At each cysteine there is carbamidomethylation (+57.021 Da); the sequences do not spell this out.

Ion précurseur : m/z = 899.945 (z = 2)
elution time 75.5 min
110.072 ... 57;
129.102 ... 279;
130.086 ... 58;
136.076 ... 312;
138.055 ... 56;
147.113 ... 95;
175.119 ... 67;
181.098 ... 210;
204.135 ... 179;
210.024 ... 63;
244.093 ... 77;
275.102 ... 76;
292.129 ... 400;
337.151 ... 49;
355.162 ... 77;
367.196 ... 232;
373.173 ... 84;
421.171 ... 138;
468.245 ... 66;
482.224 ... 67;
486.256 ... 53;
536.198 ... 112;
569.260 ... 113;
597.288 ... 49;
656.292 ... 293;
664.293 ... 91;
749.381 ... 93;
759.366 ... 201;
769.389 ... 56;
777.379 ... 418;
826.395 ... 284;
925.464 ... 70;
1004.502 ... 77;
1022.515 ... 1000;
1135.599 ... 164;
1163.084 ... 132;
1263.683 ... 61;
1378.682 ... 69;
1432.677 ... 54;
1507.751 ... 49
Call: YQEDKLPVGISSDYGK
Match probability: 99%
Alternative assignments: none in contention
Elemental formula: C80H123N19O28 | Monoisotopic mass: 1797.8785 Da | Matched intensity: 84% | Cleavages seen: 13 of 15 | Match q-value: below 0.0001 | Measured neutral mass: 1797.875 Da | Residues whose order the peaks leave open: Y1-Q2, G9-I10
Fragment matches: [(129.102, "y1-18"), (130.086, "y1-17"), (136.076, "imm(Y)"), (147.113, "y1"), (204.135, "y2"), (275.102, "b2-17"), (292.129, "b2"), (355.162, "EDK-18 internal"), (367.196, "y3"), (373.173, "EDK internal"), (421.171, "b3"), (482.224, "y4"), (486.256, "EDKL internal"), (536.198, "b4"), (569.260, "y5"), (656.292, "y6"), (664.293, "b5"), (749.381, "a6"), (759.366, "b6-18"), (777.379, "b6"), (826.395, "y8"), (925.464, "y9"), (1004.502, "y10-18"), (1022.515, "y10"), (1135.599, "y11"), (1263.683, "y12"), (1432.677, "b13"), (1507.751, "y14")]

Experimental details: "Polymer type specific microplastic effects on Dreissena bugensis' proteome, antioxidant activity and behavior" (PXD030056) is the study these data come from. Organism of origin: Dreissena rostriformis bugensis. Sample details: material: digestive gland. Digested with trypsin. MS used: Q Exactive HF-X.